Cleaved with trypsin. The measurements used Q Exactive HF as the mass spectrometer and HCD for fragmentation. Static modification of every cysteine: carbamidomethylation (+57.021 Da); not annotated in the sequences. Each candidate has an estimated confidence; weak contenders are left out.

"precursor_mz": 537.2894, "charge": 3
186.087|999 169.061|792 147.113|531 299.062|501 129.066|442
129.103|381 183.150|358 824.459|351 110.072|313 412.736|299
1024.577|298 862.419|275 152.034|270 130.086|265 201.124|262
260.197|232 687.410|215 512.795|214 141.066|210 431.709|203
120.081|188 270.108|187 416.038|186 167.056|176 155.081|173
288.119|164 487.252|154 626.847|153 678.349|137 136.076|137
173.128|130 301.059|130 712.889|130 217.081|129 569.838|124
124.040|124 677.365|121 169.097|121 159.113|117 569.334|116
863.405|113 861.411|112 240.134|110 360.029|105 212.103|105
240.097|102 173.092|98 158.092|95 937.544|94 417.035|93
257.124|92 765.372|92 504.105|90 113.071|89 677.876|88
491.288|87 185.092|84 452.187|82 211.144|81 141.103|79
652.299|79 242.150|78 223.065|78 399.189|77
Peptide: GQATDISIHANELLK
Probability correct: 0.99
Alternative assignments: none found
Modified residues: none | Calculated mass: 1608.8471 Da | Share of listed intensity explained: 57%
Identified fragments: 186.09 b2, 169.06 b2-17, 147.11 y1, 129.10 y1-18, 824.46 y7, 110.07 imm. H, 412.74 y7(2+), 1024.58 y9, 130.09 y1-17, 201.12 int. IS, 260.20 y2, 687.41 y6, 512.80 y9(2+), 270.11 int. ATD-18, 155.08 int. AT-18, 288.12 int. ATD, 626.85 y11(2+), 173.13 int. IS-28, 712.89 y13(2+), 217.08 int. TD, 569.84 y10(2+)+i, 677.37 y12(2+), 569.33 y10(2+), 240.10 b3-17, 173.09 int. AT, 158.09 a2, 937.54 y8, 257.12 b3, 452.19 int. HANE